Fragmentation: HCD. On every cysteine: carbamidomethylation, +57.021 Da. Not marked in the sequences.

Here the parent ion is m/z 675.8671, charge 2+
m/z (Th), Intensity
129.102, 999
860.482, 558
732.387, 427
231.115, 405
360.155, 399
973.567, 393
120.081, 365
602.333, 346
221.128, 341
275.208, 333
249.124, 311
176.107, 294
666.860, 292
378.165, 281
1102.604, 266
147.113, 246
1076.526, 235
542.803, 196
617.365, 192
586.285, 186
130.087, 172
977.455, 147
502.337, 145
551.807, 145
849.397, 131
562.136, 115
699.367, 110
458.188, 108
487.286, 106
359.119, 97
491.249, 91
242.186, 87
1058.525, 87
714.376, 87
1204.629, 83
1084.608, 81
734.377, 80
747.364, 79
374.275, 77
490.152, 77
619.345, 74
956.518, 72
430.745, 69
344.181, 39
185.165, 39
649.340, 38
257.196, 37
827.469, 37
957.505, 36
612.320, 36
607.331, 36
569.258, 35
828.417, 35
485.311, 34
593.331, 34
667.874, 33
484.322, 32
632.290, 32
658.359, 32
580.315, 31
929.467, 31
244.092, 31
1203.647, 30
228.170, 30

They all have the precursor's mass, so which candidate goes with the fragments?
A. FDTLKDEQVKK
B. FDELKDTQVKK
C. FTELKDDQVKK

C. Matched fragment ions of the b and y series: 10 for A, 10 for B and 23 for C.

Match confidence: very high
Fragment annotation:
120.081,immonium F
129.102,y1-H2O
130.087,y1-NH3
147.113,y1
221.128,a2
228.170,internal VK
231.115,b2-H2O
242.186,internal LK
244.092,internal DQ
249.124,b2
257.196,y2-H2O
275.208,y2
344.181,internal TEL
359.119,internal DDQ
360.155,b3-H2O
374.275,y3
378.165,b3
430.745,y7 2+
458.188,internal DDQV
484.322,y4-H2O
485.311,y4-NH3
487.286,y8 2+
491.249,b4
502.337,y4
542.803,y9-H2O 2+
551.807,y9 2+
593.331,y10-H2O 2+
602.333,y10 2+
617.365,y5
619.345,b5
666.860,prec-H2O 2+
714.376,y6-H2O
732.387,y6
734.377,b6
849.397,b7
860.482,y7
973.567,y8
977.455,b8
1058.525,b9-H2O
1076.526,b9
1084.608,y9-H2O
1102.604,y9
1203.647,y10
1204.629,b10